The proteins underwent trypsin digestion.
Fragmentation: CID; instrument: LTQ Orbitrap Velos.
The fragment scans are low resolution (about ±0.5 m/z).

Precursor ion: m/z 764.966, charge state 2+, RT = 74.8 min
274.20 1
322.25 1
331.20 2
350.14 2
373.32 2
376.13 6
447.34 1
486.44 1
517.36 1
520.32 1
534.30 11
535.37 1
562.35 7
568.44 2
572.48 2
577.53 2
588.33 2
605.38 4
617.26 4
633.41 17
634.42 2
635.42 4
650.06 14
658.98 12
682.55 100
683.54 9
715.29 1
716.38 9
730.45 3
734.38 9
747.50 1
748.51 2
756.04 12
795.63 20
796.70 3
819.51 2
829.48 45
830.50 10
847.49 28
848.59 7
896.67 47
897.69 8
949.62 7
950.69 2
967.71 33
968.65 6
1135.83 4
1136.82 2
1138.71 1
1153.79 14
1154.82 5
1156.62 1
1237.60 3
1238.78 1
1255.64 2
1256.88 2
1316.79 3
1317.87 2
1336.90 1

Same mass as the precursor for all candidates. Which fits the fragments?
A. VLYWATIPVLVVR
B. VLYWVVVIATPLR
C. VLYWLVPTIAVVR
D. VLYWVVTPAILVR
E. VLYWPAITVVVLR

Option A.

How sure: 99%
Peak identities: 682.55 y6, 896.67 y8, 829.48 b7-H2O, 967.71 y9, 847.49 b7, 795.63 y7, 633.41 b5, 1153.79 y10, 650.06 y11-H2O 2+, 756.04 p-H2O 2+, 658.98 y11 2+, 534.30 a4, 830.50 b7-H2O isotope, 716.38 b6-H2O, 683.54 y6 isotope, 734.38 b6, 897.69 y8 isotope, 562.35 b4, 848.59 b7 isotope, 949.62 y9-H2O, 968.65 y9 isotope, 1154.82 y10 isotope, 605.38 a5, 1135.83 y10-H2O, 796.70 y7 isotope, 1316.79 y11, 634.42 b5 isotope, 577.53 y10 2+, 819.51 a7, 373.32 y3, 1317.87 y11 isotope, 486.44 y4, 1138.71 b10-H2O, 1336.90 b12-H2O